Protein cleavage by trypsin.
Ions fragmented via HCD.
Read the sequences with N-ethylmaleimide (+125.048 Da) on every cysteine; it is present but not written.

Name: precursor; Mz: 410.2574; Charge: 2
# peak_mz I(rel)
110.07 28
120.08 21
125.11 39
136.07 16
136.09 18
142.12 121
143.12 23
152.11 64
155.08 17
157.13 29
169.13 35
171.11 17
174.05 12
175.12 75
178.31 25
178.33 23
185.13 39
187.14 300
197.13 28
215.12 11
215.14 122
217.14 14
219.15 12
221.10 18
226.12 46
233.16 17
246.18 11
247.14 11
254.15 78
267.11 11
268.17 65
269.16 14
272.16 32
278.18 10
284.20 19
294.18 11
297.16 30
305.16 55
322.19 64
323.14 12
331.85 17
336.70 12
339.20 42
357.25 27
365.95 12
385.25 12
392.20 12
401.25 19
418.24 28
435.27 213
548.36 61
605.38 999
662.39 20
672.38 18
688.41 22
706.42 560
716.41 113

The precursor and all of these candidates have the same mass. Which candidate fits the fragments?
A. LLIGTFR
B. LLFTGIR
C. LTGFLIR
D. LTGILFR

D

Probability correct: 99%
Fragment assignments:
605.38  y5+
706.42  y6+
187.14  a2+
435.27  y3+
215.14  b2+
254.15  b3-H2O+
175.12  y1+
322.19  y2+
548.36  y4+
305.16  y2-NH3+
272.16  b3+
418.24  y3-NH3+
197.13  b2-H2O+
357.25  a4+
143.12  internal GI-CO
688.41  y6-H2O+
120.08  immonium F
401.25  parent-H2O++
284.20  internal GIL
171.11  internal GI
385.25  b4+